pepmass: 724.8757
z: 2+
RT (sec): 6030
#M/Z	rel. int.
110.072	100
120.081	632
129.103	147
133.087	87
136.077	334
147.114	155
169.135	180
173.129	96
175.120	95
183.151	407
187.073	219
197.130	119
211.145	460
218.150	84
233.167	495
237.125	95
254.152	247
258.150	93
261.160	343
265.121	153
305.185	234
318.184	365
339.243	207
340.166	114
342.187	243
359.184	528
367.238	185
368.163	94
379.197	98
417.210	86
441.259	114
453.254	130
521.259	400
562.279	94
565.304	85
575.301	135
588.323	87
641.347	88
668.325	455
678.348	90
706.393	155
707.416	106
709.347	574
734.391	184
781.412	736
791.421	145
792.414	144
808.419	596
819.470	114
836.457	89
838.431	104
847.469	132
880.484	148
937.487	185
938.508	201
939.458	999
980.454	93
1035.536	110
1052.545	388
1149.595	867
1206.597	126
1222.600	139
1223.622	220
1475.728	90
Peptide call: EGLPLMVFANW(+15.99)R [0.70]
Interpreted peaks:
Imm-F: 120.081
y1: 175.120
b2: 187.073
int(VFA): 318.184
int(PLM): 342.187
y2-18: 359.184
b4-18: 379.197
int(PLMV): 441.259
y4: 562.279
y9^2+: 575.301
int(PLMVF): 588.323
y5: 709.347
y6: 808.419
y7: 939.458
y8: 1052.545
y9: 1149.595

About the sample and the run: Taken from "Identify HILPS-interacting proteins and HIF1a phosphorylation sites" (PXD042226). Sampled organism(s): Homo sapiens. Biotinylated RNA pull-downs run on SDS-PAGE, whole-lane gel slices excised; kinase reactions (PLK1, GST-HIF1a, cold ATP, 30°C 1 h) run on SDS-PAGE, GST-HIF1a bands excised; in-gel digestion, LC-MS/MS on Q Exactive. The sample: material: RNA pull-down eluate; treatment: bait: biotinylated antisense HILPS RNA (control). The proteins were cleaved with trypsin. Run on Q Exactive, fragmented with HCD.